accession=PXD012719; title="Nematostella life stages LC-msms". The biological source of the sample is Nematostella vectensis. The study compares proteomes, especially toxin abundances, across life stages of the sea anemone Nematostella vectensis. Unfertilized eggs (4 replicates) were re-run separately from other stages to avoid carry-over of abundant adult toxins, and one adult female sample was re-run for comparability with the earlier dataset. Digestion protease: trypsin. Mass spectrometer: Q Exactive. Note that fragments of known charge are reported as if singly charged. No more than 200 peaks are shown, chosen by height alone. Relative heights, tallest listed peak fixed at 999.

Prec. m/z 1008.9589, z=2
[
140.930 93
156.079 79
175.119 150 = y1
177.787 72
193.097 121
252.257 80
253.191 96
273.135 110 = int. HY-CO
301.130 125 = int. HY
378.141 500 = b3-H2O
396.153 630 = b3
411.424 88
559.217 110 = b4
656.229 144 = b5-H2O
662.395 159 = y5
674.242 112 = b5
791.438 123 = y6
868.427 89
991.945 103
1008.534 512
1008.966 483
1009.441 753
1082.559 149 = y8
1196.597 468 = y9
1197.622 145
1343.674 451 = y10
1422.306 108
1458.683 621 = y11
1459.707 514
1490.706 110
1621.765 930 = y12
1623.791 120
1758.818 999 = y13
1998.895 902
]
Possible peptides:
1. EEHYDFNYQEFQVLR [0.99]
Mods: none | Monoisotopic mass: 2015.9014 Da | Precursor error: +0.9 ppm | Share of listed intensity explained: 56% | Species: Nematostella vectensis | Observed mass: 2015.903 Da | Order taken from the database: Y8-Q9, F11-L14